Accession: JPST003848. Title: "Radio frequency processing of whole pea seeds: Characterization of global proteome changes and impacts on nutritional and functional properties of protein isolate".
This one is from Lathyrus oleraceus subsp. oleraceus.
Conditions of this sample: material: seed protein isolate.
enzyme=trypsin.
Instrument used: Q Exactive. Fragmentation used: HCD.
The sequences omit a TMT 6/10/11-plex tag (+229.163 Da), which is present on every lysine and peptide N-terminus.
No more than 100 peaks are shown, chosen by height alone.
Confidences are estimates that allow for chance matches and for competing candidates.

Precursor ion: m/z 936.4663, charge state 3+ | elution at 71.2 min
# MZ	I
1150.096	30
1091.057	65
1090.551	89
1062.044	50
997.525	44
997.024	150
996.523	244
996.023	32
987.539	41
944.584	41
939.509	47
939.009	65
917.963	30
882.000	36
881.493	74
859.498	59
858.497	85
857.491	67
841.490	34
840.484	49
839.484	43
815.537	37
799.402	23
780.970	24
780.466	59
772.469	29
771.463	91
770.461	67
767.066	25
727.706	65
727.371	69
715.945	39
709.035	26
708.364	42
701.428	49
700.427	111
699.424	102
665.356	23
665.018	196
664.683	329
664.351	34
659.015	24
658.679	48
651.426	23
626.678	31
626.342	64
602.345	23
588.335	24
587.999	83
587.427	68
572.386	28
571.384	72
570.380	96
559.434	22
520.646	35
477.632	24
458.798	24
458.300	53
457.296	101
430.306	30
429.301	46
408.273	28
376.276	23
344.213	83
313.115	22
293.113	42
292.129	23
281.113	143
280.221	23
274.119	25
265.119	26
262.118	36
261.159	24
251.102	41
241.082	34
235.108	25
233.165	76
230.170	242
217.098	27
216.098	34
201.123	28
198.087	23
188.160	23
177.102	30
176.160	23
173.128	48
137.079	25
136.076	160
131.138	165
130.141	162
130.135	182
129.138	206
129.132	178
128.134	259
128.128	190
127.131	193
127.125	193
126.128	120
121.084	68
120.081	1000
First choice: KVEEKEESDDDMGFSLFD
Confidence: 99%
Modified residues: only the fixed ones
Chemical formula: C114[13C]12H194N23[15N]3O43S
Calculated mass: 2806.3827 Da
Mass error: -2.0 ppm
Stretches of unproven order: V2-E3, S8-D9, F14-L16, F17-D18
Peak assignments: 120.081 -> imm F | 128.134 -> tag reporter | 996.523 -> b11++ | 230.170 -> intact tag | 129.138 -> tag reporter | 127.125 -> tag reporter | 127.131 -> tag reporter | 128.128 -> tag reporter | 130.135 -> tag reporter | 129.132 -> tag reporter | 131.138 -> tag reporter | 130.141 -> tag reporter | 997.024 -> b11++ isotope | 281.113 -> y2+ | 126.128 -> tag reporter | 771.463 -> b7-H2O++ | 1090.551 -> b13++ | 881.493 -> b9++ | 121.084 -> imm F isotope | 587.427 -> b1+ | 939.009 -> b10++ | 1091.057 -> b13++ isotope | 780.466 -> b7++ | 1062.044 -> b12++ | 939.509 -> b10++ isotope | 997.525 -> b11++ 2nd isotope | 944.584 -> b4+ | 715.945 -> b6++ | 815.537 -> b3+ | 882.000 -> b9++ isotope | 408.273 -> b3++ | 274.119 -> int(GFS-H2O) | 780.970 -> b7++ isotope | 292.129 -> int(GFS) | 651.426 -> b5++ | 559.434 -> a1+